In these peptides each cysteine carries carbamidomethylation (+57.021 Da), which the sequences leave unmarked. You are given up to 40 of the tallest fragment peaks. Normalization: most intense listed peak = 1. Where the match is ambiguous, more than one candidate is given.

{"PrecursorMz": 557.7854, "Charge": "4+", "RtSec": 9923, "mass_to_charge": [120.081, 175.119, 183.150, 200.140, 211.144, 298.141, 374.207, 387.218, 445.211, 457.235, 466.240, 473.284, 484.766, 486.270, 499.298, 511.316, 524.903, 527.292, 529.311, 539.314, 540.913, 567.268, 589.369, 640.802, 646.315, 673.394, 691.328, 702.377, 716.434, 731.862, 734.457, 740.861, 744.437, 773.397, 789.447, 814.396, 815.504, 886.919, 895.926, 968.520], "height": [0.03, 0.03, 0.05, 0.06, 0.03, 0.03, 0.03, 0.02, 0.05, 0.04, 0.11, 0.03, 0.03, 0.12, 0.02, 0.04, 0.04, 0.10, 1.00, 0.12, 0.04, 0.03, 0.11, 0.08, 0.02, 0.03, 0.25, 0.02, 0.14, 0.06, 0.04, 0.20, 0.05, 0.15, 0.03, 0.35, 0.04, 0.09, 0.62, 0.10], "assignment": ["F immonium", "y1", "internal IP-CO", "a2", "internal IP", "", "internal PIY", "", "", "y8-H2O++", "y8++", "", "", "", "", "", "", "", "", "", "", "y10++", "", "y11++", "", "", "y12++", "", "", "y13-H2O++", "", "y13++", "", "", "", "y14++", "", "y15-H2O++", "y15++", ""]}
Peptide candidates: {"NIPIYFVTFSDKGENRGDR": "very likely, 90%"}
Modifications: none | Molecular formula: C99H150N28O31 | Share of listed intensity explained: 46% | Bonds covered: 8 of 18 | Source protein: Rhoptry protein ROP9 (BN1205_103560, A0A125YHP1) | Residues: 222-240 | Taxon: Toxoplasma gondii | Stretches of unproven order: N1-I4, S10-D11, K12-D18

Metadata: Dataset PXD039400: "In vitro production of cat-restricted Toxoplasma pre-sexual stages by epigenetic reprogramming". The study's record names Homo sapiens and Toxoplasma gondii RH. Conditions of this sample: strain: RH AP2XII-1 mAID / AP2XI-2 mAID; material: infected human foreskin fibroblast cells; genotype: AP2XII-1 and AP2XI-2 conditional double knockdown (auxin-inducible degron); treatment: indole-3-acetic acid (AP2 depletion); time: 48 h; medium: DMEM with 10% fetal bovine serum. The digest was prepared with trypsin. Acquired on Q Exactive HF.